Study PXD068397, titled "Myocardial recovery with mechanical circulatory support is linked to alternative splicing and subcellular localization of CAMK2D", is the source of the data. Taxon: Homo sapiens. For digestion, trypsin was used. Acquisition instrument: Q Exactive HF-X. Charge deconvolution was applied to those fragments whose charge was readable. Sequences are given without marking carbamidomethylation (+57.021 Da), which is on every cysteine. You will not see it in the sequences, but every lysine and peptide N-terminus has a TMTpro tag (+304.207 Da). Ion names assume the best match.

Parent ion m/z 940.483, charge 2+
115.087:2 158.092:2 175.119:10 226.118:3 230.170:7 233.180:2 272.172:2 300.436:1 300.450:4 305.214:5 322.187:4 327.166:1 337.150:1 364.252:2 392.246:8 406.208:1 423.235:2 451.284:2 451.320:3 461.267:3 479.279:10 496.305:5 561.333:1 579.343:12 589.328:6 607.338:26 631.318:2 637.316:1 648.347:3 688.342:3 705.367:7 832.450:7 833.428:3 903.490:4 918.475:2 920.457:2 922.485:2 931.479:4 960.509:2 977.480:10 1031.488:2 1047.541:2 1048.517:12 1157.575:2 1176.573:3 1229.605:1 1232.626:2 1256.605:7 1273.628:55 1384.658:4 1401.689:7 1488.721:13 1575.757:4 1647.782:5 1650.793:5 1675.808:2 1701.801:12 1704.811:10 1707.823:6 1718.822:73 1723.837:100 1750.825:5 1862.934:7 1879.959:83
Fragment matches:
| m/z | ion |
|---|---|
| 1879.959 | precursor |
| 1273.628 | y12 |
| 607.338 | b3 |
| 1488.721 | y14 |
| 579.343 | a3 |
| 1048.517 | y10 |
| 175.119 | y1 |
| 977.480 | y9 |
| 479.279 | b2 |
| 392.246 | b1 |
| 1401.689 | y13 |
| 1256.605 | y12-NH3 |
| 705.367 | y6 |
| 832.450 | b5 |
| 589.328 | b3-H2O |
| 305.214 | cleaved tag |
| 931.479 | precursor-H2O++ |
| 1384.658 | y13-NH3 |
| 322.187 | y2 |
| 903.490 | b6 |
| 1176.573 | y11 |
| 461.267 | b2-H2O |
| 226.118 | int QP |
| 688.342 | y6-NH3 |
| 648.347 | y5 |
| 833.428 | y7 |
| 364.252 | a1 |
| 920.457 | y8 |
| 631.318 | y5-NH3 |
| 1047.541 | b8 |
| 451.284 | a2 |
| 158.092 | y1-NH3 |
| 423.235 | y3 |
| 960.509 | b7 |
| 1232.626 | b10 |
| 1031.488 | y10-NH3 |
| 637.316 | y12++ |
| 327.166 | int PQT |
| 406.208 | y3-NH3 |
Likeliest peptide: SSQPQAGSQGPQTFR (confidence 99%)
Monoisotopic mass: 1878.9509 Da; Explained intensity: 56%; Protein match: RING-type E3 ubiquitin-protein ligase PPIL2 (PPIL2, Q13356); Position in protein: 463-477; Organism: Homo sapiens; Order not fixed by the main ion series: P11-Q12